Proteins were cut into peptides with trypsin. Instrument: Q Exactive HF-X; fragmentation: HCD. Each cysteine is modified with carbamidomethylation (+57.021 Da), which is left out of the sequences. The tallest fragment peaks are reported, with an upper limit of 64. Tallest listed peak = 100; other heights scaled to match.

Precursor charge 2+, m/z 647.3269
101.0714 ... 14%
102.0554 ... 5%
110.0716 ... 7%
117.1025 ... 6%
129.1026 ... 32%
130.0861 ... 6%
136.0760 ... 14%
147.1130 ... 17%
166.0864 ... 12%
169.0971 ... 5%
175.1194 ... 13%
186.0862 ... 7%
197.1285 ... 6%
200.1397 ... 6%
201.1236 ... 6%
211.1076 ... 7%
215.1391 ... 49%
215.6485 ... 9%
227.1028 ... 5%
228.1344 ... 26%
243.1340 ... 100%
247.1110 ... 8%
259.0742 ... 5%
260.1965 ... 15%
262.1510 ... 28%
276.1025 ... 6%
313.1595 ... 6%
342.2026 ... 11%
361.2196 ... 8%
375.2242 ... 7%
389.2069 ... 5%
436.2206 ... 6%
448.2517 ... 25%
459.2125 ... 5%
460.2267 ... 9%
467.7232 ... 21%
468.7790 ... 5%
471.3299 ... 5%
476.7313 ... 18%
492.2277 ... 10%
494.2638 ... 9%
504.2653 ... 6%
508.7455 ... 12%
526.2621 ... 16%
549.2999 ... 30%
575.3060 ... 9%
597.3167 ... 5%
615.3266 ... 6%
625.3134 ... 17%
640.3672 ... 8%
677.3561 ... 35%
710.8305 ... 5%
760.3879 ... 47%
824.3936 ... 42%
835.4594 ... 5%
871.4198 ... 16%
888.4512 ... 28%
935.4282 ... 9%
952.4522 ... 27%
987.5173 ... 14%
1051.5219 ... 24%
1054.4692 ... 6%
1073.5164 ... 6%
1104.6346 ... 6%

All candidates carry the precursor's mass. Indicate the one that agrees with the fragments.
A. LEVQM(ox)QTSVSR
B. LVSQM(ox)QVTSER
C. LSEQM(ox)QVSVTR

A

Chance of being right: 99%
Identified fragments:
175.12	y1
262.15	y2
361.22	y3
448.25	y4
549.30	y5
677.36	y6
824.39	y7
952.45	y8
476.73	y8²⁺
1051.52	y9
526.26	y9²⁺
243.13	b2
342.20	b3
888.45	y8-CH4SO
935.43	y8-NH3
467.72	y8-H2O²⁺
987.52	y9-CH4SO
494.26	y9-CH4SO²⁺
215.14	a2
615.33	prec-CH4SO²⁺
200.14	int(VQ-CO)
228.13	int(VQ)
276.10	int(QM(ox))
101.07	imm(Q)
102.06	imm(E)